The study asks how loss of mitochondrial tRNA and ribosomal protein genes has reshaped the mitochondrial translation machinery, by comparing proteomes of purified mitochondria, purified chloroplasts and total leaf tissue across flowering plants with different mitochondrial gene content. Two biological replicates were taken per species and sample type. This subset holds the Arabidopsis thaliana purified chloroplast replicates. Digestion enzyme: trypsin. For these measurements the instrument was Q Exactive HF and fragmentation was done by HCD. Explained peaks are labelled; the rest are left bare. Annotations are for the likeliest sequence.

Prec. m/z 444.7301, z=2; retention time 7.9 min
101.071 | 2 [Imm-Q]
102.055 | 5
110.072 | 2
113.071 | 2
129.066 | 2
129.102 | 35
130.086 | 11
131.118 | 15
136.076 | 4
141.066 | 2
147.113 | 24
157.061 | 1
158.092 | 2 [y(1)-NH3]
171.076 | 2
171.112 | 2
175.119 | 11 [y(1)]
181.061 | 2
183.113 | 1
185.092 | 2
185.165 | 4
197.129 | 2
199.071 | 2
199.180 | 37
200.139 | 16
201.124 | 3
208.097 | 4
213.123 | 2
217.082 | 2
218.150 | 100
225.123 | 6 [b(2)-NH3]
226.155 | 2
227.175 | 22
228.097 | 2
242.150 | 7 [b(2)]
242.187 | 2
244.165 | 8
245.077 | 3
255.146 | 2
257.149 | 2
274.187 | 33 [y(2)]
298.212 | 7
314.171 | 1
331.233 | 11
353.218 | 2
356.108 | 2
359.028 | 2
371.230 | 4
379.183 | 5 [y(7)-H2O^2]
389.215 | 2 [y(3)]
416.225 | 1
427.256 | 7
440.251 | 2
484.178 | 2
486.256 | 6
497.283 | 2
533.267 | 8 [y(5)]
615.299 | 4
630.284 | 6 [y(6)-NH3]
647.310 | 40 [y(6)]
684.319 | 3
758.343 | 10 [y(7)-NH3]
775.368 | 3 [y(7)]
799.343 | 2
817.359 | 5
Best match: LQNGSDVR
Probability: 0.99
Next best: n/a
Modifications: none; Calculated mass: 887.4461 Da; Error: -0.5 ppm; Intensity explained: 25%; Cleavages seen: 6 of 7; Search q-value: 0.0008